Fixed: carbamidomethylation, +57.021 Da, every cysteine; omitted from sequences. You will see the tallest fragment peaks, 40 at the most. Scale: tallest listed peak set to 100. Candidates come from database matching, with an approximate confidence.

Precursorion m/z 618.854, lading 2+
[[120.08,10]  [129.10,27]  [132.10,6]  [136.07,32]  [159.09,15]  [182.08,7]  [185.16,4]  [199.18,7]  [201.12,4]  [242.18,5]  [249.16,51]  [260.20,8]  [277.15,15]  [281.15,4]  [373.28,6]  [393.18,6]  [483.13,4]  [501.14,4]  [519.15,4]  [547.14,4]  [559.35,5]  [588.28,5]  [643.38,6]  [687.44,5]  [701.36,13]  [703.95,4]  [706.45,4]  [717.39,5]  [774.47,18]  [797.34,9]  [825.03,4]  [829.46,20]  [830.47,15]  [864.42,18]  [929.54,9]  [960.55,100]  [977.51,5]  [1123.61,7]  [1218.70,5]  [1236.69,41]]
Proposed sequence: YIWSKADLKL 0.99
Modifications: none
Chemical formula: C60H93N13O15
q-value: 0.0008
From protein: S-adenosylmethionine-dependent nucleotide dehydratase RSAD2 (RSAD2, Q8WXG1)
Residues: 350-359
Observed mass: 1235.693 Da
Fragment matches: 132.10 y1; 136.07 Imm-Y; 159.09 Imm-W; 242.18 y2-H2O; 249.16 a2; 260.20 y2; 277.15 b2; 373.28 y3; 559.35 y5; 687.44 y6; 774.47 y7; 864.42 b7; 960.55 y8; 977.51 b8; 1236.69 precursor

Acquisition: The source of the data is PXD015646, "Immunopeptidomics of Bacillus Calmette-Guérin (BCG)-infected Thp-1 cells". Sample details: organism: Homo sapiens infected with Mycobacterium bovis BCG; strain: THP-1; material: macrophage-like cells (PMA-differentiated); treatment: infection with BCG-GFP; extract: HLA class I-bound peptides (W6/32 immunoprecipitation); fraction: pooled odd HPLC fractions. The spectra come from peptides that were not subjected to protease digestion. MS used: Orbitrap Fusion Lumos.